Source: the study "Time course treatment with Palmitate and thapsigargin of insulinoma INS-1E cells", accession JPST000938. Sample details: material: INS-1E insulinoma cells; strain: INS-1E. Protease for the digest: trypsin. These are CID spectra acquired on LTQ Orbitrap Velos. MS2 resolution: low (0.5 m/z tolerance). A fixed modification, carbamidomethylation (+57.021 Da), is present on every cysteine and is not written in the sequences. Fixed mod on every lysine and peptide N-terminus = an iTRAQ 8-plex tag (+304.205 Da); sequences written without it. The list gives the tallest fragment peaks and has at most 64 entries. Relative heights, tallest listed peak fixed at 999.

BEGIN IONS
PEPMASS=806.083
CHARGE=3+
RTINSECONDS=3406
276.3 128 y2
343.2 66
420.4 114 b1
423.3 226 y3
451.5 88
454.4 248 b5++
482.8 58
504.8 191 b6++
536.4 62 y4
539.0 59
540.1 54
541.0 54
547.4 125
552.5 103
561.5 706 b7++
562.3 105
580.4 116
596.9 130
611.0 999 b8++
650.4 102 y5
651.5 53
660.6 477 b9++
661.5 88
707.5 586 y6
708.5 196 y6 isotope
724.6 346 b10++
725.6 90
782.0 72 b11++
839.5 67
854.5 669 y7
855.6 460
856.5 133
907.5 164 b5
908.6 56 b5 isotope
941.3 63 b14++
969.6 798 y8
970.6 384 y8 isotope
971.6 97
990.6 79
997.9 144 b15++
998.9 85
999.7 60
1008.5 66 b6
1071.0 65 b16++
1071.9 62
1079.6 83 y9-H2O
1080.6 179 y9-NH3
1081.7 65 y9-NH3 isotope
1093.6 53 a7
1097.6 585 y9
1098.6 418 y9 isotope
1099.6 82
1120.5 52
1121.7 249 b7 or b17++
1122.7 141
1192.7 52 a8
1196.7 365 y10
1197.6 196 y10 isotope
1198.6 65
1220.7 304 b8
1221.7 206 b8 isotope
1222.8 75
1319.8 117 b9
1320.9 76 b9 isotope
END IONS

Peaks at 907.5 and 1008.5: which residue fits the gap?
The difference is 101.0, which corresponds to threonine (T), residue mass 101.0.

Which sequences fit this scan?
1. DRSEDTLVVQDFGNIFTR 0.99

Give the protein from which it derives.
Carboxypeptidase (Ctsa, A6JXC2, Rattus norvegicus), residues 302 to 319; the same sequence is also encoded elsewhere (other genes: 1).

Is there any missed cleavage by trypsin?
1, namely after R2.

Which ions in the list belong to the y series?
y2, y3, y4, y5, y6, y7, y8, y9 and y10.

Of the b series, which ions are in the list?
b1, b5, b6, b7, b8, b9, b10, b11, b14, b15 and b16.